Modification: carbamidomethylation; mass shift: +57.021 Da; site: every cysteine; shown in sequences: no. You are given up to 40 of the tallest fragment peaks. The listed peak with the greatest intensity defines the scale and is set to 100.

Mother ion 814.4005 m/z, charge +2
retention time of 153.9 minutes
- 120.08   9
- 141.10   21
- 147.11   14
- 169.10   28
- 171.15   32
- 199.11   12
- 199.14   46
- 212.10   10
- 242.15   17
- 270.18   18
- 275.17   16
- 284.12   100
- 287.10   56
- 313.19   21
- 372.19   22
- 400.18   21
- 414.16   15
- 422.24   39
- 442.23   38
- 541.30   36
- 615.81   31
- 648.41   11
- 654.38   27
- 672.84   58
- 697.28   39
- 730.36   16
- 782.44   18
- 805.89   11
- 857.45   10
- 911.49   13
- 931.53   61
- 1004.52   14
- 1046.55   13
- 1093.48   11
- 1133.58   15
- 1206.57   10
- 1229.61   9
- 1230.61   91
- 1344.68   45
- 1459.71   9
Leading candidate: PADPNSDPADLIFQK, probability 99%
Modifications: none; Chemical formula: C72H110N18O25; Calculated mass: 1626.7890 Da; Organism: Homo sapiens
Peak identities:
- 120.08   9 "immonium F"
- 141.10   21 "a2"
- 147.11   14 "y1"
- 169.10   28 "b2"
- 171.15   32 "?"
- 199.11   12 "?"
- 199.14   46 "?"
- 212.10   10 "internal PN"
- 242.15   17 "?"
- 270.18   18 "?"
- 275.17   16 "y2"
- 284.12   100 "b3"
- 287.10   56 "?"
- 313.19   21 "?"
- 372.19   22 "?"
- 400.18   21 "?"
- 414.16   15 "internal DPNS"
- 422.24   39 "y3"
- 442.23   38 "?"
- 541.30   36 "?"
- 615.81   31 "y11-NH3++"
- 648.41   11 "y5"
- 654.38   27 "?"
- 672.84   58 "y12++"
- 697.28   39 "b7"
- 730.36   16 "y13++"
- 782.44   18 "?"
- 805.89   11 "parent-NH3++"
- 857.45   10 "?"
- 911.49   13 "?"
- 931.53   61 "y8"
- 1004.52   14 "?"
- 1046.55   13 "y9"
- 1093.48   11 "b11"
- 1133.58   15 "y10"
- 1206.57   10 "b12"
- 1229.61   9 "y11-H2O"
- 1230.61   91 "y11-NH3"
- 1344.68   45 "y12"
- 1459.71   9 "y13"

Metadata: Species sampled: Homo sapiens. Sample details: material: cells; strain: 143B.TK- and its rho0 derivative (mixed); method: SILAC labelling, Q Exactive; silac mix: rho0 cells versus parental 143B.TK- cells. Spectra were acquired by HCD fragmentation.